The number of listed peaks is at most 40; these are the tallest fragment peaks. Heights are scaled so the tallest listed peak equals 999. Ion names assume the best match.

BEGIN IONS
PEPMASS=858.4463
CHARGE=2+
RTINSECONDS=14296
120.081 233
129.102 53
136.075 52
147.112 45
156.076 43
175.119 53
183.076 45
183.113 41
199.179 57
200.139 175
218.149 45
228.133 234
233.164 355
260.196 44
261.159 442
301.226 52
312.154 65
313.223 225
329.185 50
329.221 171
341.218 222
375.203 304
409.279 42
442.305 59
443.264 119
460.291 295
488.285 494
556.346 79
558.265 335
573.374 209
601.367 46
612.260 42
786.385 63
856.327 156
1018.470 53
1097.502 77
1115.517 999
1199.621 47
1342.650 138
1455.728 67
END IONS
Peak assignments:
- 1115.517: y(10)
- 488.285: b(5)
- 261.159: b(2)
- 233.164: a(2)
- 558.265: y(10)++
- 375.203: int(FIGG)
- 460.291: a(5)
- 228.133: int(IGG)
- 120.081: imm. F
- 341.218: int(IGGL)
- 573.374: a(6)
- 1342.650: y(13)
- 1097.502: y(10)-H2O
- 1455.728: y(14)
- 1018.470: y(9)
- 129.102: y(1)-H2O
- 601.367: b(6)
- 147.112: y(1)
- 260.196: y(2)
- 612.260: int(PPNTSD)
Top candidate: IFIGGLPPNTSDEDLK
Chance of being right: 0.90
Close rivals: n/a
PTMs: none; Chemical formula: C77H122N18O26; Mass error: +0.2 ppm; Backbone bonds with an ion: 7 of 15; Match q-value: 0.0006; Source protein: RRM domain-containing protein (TRIADDRAFT_5340, B3RKY0); Residues whose order the peaks leave open: I1-F2, P8-D14

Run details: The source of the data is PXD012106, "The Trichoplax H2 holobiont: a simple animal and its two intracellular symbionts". Sample species: Trichoplax sp. H2. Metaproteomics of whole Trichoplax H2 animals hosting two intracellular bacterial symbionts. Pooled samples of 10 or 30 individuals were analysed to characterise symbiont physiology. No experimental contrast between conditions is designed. Conditions of this sample: material: whole animals. The enzyme used for digestion was trypsin. Tandem mass spectra were obtained on Q Exactive by means of HCD fragmentation.